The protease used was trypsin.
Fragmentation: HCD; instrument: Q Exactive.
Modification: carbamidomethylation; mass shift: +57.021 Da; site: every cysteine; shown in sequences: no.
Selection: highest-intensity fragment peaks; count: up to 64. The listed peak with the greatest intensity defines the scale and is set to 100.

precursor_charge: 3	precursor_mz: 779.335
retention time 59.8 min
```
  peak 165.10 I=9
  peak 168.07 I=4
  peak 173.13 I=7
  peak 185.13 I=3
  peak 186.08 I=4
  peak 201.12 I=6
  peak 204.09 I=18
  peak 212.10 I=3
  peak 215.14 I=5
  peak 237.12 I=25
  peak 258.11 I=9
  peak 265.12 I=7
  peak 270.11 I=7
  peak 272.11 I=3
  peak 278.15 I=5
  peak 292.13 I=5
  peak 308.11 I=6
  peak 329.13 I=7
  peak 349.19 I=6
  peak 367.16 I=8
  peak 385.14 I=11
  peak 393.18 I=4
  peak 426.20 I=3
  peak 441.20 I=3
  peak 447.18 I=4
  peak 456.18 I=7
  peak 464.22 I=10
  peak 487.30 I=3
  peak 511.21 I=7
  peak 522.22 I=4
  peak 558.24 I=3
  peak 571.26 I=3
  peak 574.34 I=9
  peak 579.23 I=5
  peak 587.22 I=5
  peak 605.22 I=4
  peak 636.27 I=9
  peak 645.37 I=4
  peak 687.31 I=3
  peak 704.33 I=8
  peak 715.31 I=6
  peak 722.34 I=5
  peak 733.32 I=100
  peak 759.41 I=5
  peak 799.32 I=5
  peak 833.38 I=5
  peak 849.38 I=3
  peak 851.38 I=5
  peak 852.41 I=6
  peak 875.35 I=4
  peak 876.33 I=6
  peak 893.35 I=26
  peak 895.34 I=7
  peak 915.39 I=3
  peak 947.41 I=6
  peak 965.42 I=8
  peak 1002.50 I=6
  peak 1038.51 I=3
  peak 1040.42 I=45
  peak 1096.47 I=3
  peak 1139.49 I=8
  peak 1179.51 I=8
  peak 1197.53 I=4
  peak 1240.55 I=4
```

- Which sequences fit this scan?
  TYQESLEGGMTVFCPGDDAMK (99%)

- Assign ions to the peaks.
  int. SL-CO 173.13 | int. SL 201.12 | a2 237.12 | int. QE 258.11 | b2 265.12 | int. PGD 270.11 | y2 278.15 | int. YQ 292.13 | int. FC 308.11 | y3 349.19 | y7^2 367.16 | int. PGDD 385.14 | b3 393.18 | y8^2 447.18 | int. PGDDA 456.18 | y4 464.22 | b4 522.22 | int. PGDDAM 587.22 | y6 636.27 | b6-H2O 704.33 | y7-H2O 715.31 | b6 722.34 | y7 733.32 | y15-NH3^2 799.32 | b7-H2O 833.38 | b7 851.38 | y8-H2O 875.35 | y8-NH3 876.33 | y8 893.35 | b9-H2O 947.41 | b9 965.42 | y9 1040.42 | b10 1096.47 | y10 1139.49 | y11 1240.55

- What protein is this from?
  Fasciclin-like arabinogalactan protein 1 (FLA1, Q9FM65, Arabidopsis thaliana), residues 212 to 232; the same sequence is also encoded elsewhere (other genes: 4).

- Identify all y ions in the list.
  y2, y3, y4, y6, y7, y8, y9, y10 and y11.